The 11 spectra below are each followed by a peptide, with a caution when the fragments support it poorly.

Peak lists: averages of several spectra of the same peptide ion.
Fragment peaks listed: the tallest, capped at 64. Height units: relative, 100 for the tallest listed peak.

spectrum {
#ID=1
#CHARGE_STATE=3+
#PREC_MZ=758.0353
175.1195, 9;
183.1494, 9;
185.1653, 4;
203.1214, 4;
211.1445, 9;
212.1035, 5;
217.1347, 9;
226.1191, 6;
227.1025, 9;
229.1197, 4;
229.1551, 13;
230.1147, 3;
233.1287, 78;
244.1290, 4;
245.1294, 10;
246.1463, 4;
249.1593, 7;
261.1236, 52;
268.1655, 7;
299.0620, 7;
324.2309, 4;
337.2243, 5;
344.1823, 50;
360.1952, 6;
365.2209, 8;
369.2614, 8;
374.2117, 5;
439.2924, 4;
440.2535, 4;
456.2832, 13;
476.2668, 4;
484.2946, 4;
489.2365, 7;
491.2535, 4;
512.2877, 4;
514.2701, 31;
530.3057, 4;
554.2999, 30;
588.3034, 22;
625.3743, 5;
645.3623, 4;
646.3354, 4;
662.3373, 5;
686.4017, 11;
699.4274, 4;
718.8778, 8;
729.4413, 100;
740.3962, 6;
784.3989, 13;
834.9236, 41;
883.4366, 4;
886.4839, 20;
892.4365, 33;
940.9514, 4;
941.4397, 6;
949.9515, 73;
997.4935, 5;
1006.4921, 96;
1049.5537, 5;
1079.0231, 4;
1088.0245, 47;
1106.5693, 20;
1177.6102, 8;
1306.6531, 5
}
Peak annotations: 175.12: y1 +R | 554.30: y9^2 | 662.34: y11^2 +TD | 718.88: y12^2 +L | 784.40: y13^2 +M | 834.92: y14^2 +T | 892.44: y15^2 +D | 949.95: y16^2 +D | 1006.49: y17^2 +I | 1088.02: y18^2 +Y | 261.12: b2 +PY | 374.21: b3 +I | 489.24: b4 +D | 883.44: y15-H2O^2 | 940.95: y16-H2O^2 | 941.44: y16-NH3^2 | 1079.02: y18-H2O^2 | 233.13: a2 | 217.13: int. ML-CO | 229.12: int. ID | 245.13: int. ML | 344.18: int. ETI | 491.25: int. ETIF
Candidate peptides:
1. PYIDDTMLTDAQRETIFSR (99%)
Mods: none | Matched intensity: 59% | Stretches of unproven order: T9-D10, A11-S18

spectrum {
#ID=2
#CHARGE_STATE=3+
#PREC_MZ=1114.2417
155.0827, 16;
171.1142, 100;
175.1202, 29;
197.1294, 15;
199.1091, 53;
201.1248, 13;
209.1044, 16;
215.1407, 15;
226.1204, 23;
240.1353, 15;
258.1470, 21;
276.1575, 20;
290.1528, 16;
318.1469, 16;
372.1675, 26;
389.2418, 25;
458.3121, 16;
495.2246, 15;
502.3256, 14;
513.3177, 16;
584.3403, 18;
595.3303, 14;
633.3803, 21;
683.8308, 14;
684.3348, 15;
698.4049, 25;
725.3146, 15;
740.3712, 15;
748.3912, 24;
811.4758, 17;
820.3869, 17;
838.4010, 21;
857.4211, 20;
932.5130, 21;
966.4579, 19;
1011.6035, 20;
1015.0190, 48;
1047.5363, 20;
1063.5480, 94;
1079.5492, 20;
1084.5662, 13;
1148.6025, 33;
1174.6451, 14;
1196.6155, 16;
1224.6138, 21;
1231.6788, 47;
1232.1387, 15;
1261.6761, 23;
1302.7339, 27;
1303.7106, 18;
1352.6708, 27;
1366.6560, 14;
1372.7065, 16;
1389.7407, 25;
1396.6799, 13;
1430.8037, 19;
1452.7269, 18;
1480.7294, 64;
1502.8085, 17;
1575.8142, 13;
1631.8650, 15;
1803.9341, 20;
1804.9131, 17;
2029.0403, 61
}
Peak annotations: 175.12: y1 +R | 513.32: y5 | 584.34: y6 +A | 698.40: y7 +N | 811.48: y8 +L | 1011.60: y10 +SL | 1174.65: y11 +Y | 1231.68: y12 +G | 1302.73: y13 +A | 1430.80: y14 +Q | 1224.61: b11 | 1352.67: b12 +Q | 1480.73: b13 +Q | 197.13: a2 | 1196.62: a11 | 1452.73: a13 | 318.15: int. PGY
Candidate peptides:
1. Q(pyro)LNGEGMRELLQQPGYIQAGYSLLNAPVAAR (90%)
Mods: cyclisation to pyroglutamate on Q1 | Matched intensity: 27% | Protein match: Selenocysteine-specific elongation factor (selB, P14081) | Stretches of unproven order: Q1-L11, P14-I17, S22-L23, P27-A30

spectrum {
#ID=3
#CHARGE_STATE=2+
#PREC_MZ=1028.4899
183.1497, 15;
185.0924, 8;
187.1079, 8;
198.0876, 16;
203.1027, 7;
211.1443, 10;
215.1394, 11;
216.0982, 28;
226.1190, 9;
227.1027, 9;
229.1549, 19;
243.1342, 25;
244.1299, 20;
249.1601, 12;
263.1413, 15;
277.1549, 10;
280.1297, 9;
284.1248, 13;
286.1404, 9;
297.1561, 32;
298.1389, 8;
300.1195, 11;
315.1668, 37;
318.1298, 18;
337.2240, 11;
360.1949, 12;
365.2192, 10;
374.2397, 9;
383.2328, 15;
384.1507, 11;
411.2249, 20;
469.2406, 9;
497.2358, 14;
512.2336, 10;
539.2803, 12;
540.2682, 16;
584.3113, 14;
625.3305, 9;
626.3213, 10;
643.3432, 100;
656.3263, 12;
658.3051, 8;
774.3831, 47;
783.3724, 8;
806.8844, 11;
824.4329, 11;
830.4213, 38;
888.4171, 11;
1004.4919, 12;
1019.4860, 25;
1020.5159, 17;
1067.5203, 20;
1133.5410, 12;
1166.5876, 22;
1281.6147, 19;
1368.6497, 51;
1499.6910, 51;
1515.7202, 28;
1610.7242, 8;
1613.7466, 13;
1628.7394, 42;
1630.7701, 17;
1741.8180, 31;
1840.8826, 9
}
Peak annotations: 263.14: y2 +LM | 824.43: y6 | 1067.52: y8 +NE | 1166.59: y9 +V | 1281.61: y10 +D | 1368.65: y11 +S | 1499.69: y12 +M | 1628.74: y13 +E | 1741.82: y14 +L | 1840.88: y15 +V | 216.10: b2 +QS | 315.17: b3 +V | 1630.77: b14 | 1610.72: y13-H2O | 198.09: b2-H2O | 297.16: b3-H2O | 298.14: b3-NH3 | 411.22: b4-NH3 | 539.28: b5-H2O | 540.27: b5-NH3 | 1613.75: b14-NH3 | 806.88: b14-H2O^2 | 888.42: b15-H2O^2 | 1019.49: parent-H2O^2 | 187.11: int. SV | 215.14: int. LE-CO | 243.13: int. LE | 249.16: int. YL-CO | 277.15: int. YL
Candidate peptides:
1. QSVLEMSDVNERLEYLM (99%)
Mods: none | Matched intensity: 51% | Protein match: Lon protease (lon, P0A9M0) | Stretches of unproven order: Q1-S2, N10-E11, R12-E14, L16-M17

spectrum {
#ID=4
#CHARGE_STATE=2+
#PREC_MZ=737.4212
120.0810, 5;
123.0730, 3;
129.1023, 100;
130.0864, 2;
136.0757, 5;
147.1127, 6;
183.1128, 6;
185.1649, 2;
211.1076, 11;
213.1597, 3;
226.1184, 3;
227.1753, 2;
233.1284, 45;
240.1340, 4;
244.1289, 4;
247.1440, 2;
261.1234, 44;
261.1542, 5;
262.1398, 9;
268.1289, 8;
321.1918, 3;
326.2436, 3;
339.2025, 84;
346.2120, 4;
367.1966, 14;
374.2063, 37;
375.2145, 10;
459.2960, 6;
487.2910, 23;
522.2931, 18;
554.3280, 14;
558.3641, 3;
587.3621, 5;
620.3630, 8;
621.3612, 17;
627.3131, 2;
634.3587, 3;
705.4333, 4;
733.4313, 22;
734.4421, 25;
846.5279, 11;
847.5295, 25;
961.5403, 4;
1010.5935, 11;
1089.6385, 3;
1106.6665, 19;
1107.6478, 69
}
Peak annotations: 147.11: y1 +K | 262.14: y2 +N(deam) | 522.29: y4 +FL | 621.36: y5 +V | 734.44: y6 +I | 847.53: y7 +I | 1010.59: y8 +Y | 1107.65: y9 +P | 554.33: y9^2 | 211.11: b2 +Q(pyro)V | 268.13: b3 +G | 367.20: b4 +V | 627.31: b6 +PY | 129.10: y1-H2O | 130.09: y1-NH3 | 244.13: y2-H2O | 183.11: a2 | 240.13: a3 | 339.20: a4 | 326.24: int. IIV | 374.21: int. PYI | 487.29: int. PYII | 733.43: int. PYIIVF | 120.08: F immonium | 136.08: Y immonium | 375.21: int. PYI 13C
Candidate peptides:
1. Q(pyro)VGVPYIIVFLN(deam)K (99%)
Mods: cyclisation to pyroglutamate on Q1 and deamidation on N12 | Matched intensity: 75% | Stretches of unproven order: Q1-V2, F10-L11

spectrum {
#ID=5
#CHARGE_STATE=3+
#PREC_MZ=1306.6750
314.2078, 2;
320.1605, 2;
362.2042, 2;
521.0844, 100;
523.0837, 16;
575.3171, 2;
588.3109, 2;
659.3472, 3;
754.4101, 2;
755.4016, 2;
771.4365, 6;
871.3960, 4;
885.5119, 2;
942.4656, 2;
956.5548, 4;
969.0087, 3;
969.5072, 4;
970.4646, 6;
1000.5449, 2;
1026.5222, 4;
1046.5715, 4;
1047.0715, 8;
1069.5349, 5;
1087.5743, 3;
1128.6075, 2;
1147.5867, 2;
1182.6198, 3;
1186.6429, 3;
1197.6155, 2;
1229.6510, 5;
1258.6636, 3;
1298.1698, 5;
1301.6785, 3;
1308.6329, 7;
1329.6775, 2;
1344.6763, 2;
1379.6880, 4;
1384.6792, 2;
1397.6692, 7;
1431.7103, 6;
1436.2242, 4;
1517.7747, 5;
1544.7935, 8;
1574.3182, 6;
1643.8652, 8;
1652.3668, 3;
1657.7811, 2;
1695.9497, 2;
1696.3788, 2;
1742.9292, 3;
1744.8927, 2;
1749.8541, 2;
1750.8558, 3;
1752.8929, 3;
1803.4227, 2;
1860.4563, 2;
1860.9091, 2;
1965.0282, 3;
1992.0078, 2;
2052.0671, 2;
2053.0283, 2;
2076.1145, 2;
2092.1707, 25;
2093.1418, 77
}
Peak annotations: 588.31: y5 | 659.35: y6 +A | 885.51: y8 +LL | 956.55: y9 +A | 1128.61: y11 +GD | 1229.65: y12 +T | 1344.68: y13 +D | 1431.71: y14 +S | 1544.79: y15 +L | 1643.87: y16 +V | 1742.93: y17 +V | 969.01: y19^2 +GH | 755.40: y7-NH3 | 969.51: y19^2 13C
Candidate peptides:
1. Q(pyro)NANQALKLADRGYVLENGHVVLSDTGDALLANEAVR (90%)
Mods: cyclisation to pyroglutamate on Q1 | Matched intensity: 13% | Protein match: High-affinity branched-chain amino acid transport ATP-binding protein LivF (livF, P22731) | Stretches of unproven order: Q1-N18, G19-H20, G27-D28, N33-R37

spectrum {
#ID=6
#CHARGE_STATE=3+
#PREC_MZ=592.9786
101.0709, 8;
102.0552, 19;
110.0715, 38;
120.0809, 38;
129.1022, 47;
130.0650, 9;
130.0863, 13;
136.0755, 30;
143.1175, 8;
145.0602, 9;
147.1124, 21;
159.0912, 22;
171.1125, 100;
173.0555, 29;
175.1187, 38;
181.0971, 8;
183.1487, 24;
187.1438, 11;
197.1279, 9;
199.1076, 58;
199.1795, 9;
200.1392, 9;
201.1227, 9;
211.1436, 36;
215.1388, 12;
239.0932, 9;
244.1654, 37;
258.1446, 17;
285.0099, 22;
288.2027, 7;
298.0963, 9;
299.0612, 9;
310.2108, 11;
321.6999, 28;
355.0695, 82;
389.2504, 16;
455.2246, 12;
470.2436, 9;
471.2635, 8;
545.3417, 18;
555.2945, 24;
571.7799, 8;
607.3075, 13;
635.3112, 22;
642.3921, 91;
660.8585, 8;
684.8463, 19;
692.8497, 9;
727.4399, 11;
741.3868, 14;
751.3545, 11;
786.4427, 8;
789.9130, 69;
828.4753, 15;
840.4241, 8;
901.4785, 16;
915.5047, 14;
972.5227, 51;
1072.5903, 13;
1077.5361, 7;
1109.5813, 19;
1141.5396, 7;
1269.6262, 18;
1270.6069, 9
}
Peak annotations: 175.12: y1 +R | 389.25: y3 +IT | 545.34: y5 +GV | 642.39: y6 +P | 321.70: y6^2 | 828.48: y7 +W | 915.50: y8 +S | 972.52: y9 +G | 1109.58: y10 +H | 555.29: y10^2 | 635.31: y11^2 +C(cam) | 684.85: y12^2 +V | 741.39: y13^2 +L | 789.91: y14^2 +P | 199.11: b2 +PT | 181.10: b2-H2O | 171.11: a2 | 145.06: int. GS | 183.15: int. PL-CO | 187.14: int. IT-CO | 197.13: int. IT-H2O | 211.14: int. PL | 215.14: int. IT | 298.10: int. C(cam)H | 310.21: int. PLV | 470.24: int. PLVC(cam) | 607.31: int. PLVC(cam)H | 110.07: H immonium | 159.09: W immonium
Candidate peptides:
1. PTPLVC(cam)HGSWPGVITR (99%)
Mods: carbamidomethylation on C6 | Matched intensity: 58% | Protein match: dITP/XTP pyrophosphatase (rdgB, P52061) | Stretches of unproven order: P1-T2, G12-V13, I14-T15

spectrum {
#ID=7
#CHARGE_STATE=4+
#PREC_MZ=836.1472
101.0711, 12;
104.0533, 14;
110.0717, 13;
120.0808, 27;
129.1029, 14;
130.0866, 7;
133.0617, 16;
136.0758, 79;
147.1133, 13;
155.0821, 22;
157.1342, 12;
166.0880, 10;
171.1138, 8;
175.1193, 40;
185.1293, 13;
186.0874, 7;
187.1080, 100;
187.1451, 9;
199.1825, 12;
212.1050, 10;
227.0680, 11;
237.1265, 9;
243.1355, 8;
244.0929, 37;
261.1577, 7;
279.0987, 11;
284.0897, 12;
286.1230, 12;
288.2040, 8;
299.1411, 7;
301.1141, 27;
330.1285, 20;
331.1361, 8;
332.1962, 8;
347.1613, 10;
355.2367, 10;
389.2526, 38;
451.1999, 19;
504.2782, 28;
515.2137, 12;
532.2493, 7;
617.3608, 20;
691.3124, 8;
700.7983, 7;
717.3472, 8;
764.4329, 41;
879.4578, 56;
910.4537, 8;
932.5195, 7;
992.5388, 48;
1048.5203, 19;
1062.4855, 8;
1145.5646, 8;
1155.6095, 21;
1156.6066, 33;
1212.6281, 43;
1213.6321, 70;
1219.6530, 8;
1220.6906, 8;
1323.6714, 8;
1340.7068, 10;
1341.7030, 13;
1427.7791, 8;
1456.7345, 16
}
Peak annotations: 175.12: y1 +R | 288.20: y2 +L | 389.25: y3 +T | 504.28: y4 +D | 617.36: y5 +L | 764.43: y6 +F | 879.46: y7 +D | 992.54: y8 +L | 1155.61: y9 +Y | 330.13: int. DVD | 101.07: Q immonium | 120.08: F immonium | 136.08: Y immonium | 331.14: int. DVD 13C
Candidate peptides:
1. Q(pyro)FEC(cam)SVFNGVYVTKDVDQSYLDFLDTLR (90%)
Mods: cyclisation to pyroglutamate on Q1 and carbamidomethylation on C4 | Matched intensity: 37% | Stretches of unproven order: Q1-S19

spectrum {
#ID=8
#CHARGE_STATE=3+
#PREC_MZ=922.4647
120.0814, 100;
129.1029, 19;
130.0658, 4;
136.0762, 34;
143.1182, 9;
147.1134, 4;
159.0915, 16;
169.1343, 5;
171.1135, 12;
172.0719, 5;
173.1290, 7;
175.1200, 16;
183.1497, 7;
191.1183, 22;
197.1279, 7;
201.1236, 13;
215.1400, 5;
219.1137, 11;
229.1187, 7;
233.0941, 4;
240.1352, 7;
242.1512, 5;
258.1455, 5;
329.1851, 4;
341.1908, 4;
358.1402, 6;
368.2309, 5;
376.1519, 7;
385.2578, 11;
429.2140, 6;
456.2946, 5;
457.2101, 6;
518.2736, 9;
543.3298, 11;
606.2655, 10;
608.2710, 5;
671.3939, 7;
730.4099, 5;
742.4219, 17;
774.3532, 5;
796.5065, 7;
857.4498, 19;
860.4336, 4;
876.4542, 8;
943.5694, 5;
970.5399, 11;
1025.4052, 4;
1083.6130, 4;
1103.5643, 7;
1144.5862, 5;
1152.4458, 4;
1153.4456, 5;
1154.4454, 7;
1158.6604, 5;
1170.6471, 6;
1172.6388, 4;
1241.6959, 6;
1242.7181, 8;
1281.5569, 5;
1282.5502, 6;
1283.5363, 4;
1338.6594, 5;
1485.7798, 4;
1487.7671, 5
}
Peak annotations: 147.11: y1 +K | 860.43: y8 | 1144.59: y11 +GNI | 1338.66: y13 +GH | 376.15: b3 +Q(pyro)YT | 129.10: y1-H2O | 258.15: y2-NH3 | 358.14: b3-H2O | 457.21: b4-H2O | 136.08: Y immonium | 159.09: W immonium
Candidate peptides:
1. Q(pyro)YTVQWANNIIIGHGNIGAGVDWQK (60%)
2. something unlisted (40%)

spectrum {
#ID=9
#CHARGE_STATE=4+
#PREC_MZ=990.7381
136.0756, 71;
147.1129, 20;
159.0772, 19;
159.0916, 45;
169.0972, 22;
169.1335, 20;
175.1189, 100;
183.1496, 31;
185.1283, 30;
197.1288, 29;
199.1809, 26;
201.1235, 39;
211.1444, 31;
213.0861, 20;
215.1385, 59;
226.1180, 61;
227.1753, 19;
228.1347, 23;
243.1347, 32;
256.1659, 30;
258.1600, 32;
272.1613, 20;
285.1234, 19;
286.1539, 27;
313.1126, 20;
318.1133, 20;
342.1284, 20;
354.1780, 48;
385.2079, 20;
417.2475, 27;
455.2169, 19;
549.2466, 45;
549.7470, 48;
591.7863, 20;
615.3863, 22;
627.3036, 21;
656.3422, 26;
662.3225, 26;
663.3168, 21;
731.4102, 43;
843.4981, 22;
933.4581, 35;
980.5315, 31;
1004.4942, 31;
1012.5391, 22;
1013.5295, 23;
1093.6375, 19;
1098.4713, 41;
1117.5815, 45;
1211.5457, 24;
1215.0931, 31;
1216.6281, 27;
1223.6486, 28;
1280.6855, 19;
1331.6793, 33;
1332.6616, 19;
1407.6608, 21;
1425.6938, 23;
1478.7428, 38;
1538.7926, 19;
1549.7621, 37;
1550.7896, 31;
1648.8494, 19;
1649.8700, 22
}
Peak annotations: 175.12: y1 +R | 417.25: y3 +LE | 731.41: y6 +KAD | 933.46: y8 +SD | 1004.49: y9 +A | 1117.58: y10 +L | 1216.63: y11 +V | 1331.68: y12 +D | 1478.74: y13 +F | 1549.76: y14 +A | 1648.85: y15 +V | 1098.47: b10 | 549.75: b10^2 | 1211.55: b11 +I | 1425.69: b13 +LT | 286.15: y2-H2O | 1550.79: y29-H2O^2 | 1407.66: b13-H2O | 272.16: int. LAS | 354.18: int. PQQ | 455.22: int. TPQQ | 136.08: Y immonium | 1332.66: y12 13C | 1649.87: y15 13C
Candidate peptides:
1. Q(pyro)PFYGEHQAGILTPQQAAM(ox)MLVAFDVLASDKADLER (50%)
2. Q(pyro)PFYGEHQAGILTPQQAAMM(ox)LVAFDVLASDKADLER (40%)
The doubt is over which residue is modified.
Protein match: Deferrochelatase (efeB, P31545)

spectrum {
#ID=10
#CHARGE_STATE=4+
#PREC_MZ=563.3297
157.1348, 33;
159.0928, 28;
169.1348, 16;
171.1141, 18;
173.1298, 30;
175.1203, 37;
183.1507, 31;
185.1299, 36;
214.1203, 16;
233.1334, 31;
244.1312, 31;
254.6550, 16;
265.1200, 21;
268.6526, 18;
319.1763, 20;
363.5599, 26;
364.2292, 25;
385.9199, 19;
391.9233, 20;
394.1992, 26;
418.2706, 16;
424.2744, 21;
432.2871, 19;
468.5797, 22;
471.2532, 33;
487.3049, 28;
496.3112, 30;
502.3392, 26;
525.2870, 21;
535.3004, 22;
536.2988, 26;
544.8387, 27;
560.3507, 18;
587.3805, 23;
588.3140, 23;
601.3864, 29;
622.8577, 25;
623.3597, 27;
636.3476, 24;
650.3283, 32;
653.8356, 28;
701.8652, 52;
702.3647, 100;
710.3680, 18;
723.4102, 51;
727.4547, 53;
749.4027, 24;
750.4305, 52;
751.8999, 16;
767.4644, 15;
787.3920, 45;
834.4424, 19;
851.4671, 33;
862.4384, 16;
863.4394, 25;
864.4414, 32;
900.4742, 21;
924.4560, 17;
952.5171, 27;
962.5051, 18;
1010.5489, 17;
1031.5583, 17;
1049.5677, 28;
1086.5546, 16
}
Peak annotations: 432.29: y4 | 560.35: y5 +Q | 723.41: y6 +Y | 851.47: y7 +Q | 952.52: y8 +T | 1049.57: y9 +P | 525.29: y9^2 | 536.30: b4 | 268.65: b4^2 | 319.18: b5^2 +T | 750.43: b6 +I | 496.31: b8^2 +KL | 544.84: b9^2 +P | 363.56: b9^3 | 601.39: b10^2 +L | 834.44: y7-NH3 | 1031.56: y9-H2O | 487.30: b8-H2O^2
Candidate peptides:
1. RELHTIKLPLPTQYQTAIK (99%)
Mods: none | Matched intensity: 28% | Protein match: RNA polymerase-associated protein RapA (rapA, P60240) | Stretches of unproven order: R1-H4, K7-L8, T16-K19

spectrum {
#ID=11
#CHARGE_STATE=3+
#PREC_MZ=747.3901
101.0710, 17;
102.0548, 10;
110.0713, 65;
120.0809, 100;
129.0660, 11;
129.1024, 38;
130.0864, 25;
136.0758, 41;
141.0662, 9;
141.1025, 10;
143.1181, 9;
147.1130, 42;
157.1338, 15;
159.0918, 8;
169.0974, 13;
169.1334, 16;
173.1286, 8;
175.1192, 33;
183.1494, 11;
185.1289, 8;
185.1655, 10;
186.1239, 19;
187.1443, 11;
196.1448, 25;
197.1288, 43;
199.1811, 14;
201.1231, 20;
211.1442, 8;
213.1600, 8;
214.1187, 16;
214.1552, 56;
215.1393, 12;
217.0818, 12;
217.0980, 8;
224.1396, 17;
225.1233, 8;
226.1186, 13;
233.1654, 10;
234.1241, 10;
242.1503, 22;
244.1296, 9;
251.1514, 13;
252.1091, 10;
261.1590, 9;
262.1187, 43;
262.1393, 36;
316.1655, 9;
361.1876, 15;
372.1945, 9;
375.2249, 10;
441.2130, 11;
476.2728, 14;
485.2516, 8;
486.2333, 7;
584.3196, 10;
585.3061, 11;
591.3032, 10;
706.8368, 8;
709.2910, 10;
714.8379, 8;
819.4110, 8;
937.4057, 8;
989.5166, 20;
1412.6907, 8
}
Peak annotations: 147.11: y1 +K | 262.14: y2 +D | 375.22: y3 +L | 476.27: y4 +T | 591.30: y5 +D | 819.41: y7 +DI | 989.52: y9 +GL | 706.84: y13^2 | 242.15: b2 +QL | 129.10: y1-H2O | 130.09: y1-NH3 | 244.13: y2-H2O | 224.14: b2-H2O | 225.12: b2-NH3 | 372.19: b3-NH3 | 485.25: b4-H2O | 486.23: b4-NH3 | 584.32: b5-H2O | 585.31: b5-NH3 | 101.07: a1 | 214.16: a2 | 185.17: int. VL-CO | 186.12: int. NV-CO | 187.14: int. TL-CO | 197.13: int. TL-H2O | 213.16: int. VL | 214.12: int. NV | 215.14: int. TL | 217.08: int. DT | 233.17: int. LF-CO | 234.12: int. FN-CO | 252.11: int. NH | 261.16: int. LF | 262.12: int. FN | 361.19: int. FNV | 110.07: H immonium | 120.08: F immonium
Candidate peptides:
1. QLFNVLLGDNHGLDIDTLDK (90%)
Mods: none | Matched intensity: 68% | Protein match: Glycine dehydrogenase (decarboxylating) (gcvP, P33195) | Stretches of unproven order: Q1-L2, F3-L7, G8-H11, G12-L13, D14-I15

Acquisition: The sample was prepared from Escherichia coli. Peptide fragmentation: HCD.